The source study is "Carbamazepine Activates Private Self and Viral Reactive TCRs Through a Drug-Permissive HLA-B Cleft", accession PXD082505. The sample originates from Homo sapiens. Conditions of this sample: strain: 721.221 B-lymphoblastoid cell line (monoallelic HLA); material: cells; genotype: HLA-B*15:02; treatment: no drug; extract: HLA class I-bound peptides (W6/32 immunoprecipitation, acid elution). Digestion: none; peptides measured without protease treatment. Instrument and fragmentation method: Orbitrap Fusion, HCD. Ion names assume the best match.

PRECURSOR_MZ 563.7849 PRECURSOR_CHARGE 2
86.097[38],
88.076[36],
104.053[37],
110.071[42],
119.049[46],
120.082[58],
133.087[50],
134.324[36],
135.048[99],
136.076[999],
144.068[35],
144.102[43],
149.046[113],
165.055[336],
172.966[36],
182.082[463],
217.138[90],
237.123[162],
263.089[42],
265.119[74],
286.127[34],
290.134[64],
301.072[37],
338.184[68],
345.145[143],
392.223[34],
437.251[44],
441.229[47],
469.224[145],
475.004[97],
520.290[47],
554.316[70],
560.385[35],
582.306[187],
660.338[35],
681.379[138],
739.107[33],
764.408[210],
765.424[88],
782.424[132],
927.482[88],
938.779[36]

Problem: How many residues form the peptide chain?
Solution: Number of residues: 9.

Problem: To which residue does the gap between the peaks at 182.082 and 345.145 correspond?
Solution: The distance between the peaks is 163.063, which fits the residue mass of tyrosine (Y), 163.063.

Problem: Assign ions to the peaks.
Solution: 182.082 y(1) +Y | 345.145 y(2) +Y | 469.224 b(4) | 582.306 b(5) +I | 681.379 b(6) +V | 782.424 b(7) +T | 764.408 b(7)-H2O | 927.482 b(8)-H2O | 217.138 a(2) | 441.229 a(4) | 554.316 a(5) | 237.123 internal TY-CO | 265.119 internal TY | 338.184 internal ISH | 437.251 internal SHIV | 86.097 imm(L/I) | 104.053 imm(M) | 110.071 imm(H) | 136.076 imm(Y)

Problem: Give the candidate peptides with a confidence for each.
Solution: MISHIVTYY - 0.99

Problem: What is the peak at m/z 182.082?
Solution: Ion: y(1). m/z: 182.082. Corresponds to the last residue (Y), charge 1+.